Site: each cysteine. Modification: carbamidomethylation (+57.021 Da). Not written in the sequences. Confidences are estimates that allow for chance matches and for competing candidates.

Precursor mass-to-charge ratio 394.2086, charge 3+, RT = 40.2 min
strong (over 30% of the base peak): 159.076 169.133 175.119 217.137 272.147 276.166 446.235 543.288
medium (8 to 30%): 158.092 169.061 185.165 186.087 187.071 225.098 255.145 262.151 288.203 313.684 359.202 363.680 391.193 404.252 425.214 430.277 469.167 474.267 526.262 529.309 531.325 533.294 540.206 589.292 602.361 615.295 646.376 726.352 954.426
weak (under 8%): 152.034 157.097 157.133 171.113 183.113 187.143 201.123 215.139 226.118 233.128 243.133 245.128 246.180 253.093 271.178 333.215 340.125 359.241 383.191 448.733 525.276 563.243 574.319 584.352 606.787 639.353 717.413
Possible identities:
- GQVAVHDGEIR, probability 99%
Molecular formula: C49H81N17O17; Explained intensity: 17%; Cleavages seen: 7 of 10; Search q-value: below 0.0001; From protein: D-hydantoinase/dihydropyrimidinase (hydA, Q5LSI5); Taxon: Ruegeria pomeroyi; Observed mass: 1179.604 Da; Order not fixed by the main ion series: G1-Q2, A4-V5, G8-E9
Identified fragments:
mz,ion
175.119,y1
288.203,y2
474.267,y4
589.292,y5
726.352,y6
363.680,y6++
448.733,y8++
186.087,b2
271.178,y2-NH3
169.061,b2-NH3
158.092,a2
Probable co-eluting peptide: SHDEALTYSR, 3+, precursor 393.52. Ions: b2 225.098, y2 262.151, b3 340.125, y3 425.214, b4 469.167, y4 526.262, b5 540.206

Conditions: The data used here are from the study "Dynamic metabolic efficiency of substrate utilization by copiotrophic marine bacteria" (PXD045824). The study covers Alteromonas macleodii and Ruegeria pomeroyi DSS-3. Conditions of this sample: strain: DSS-3; material: cells; medium: acetate. The protease used was trypsin. Tandem mass spectra were obtained on Orbitrap Fusion.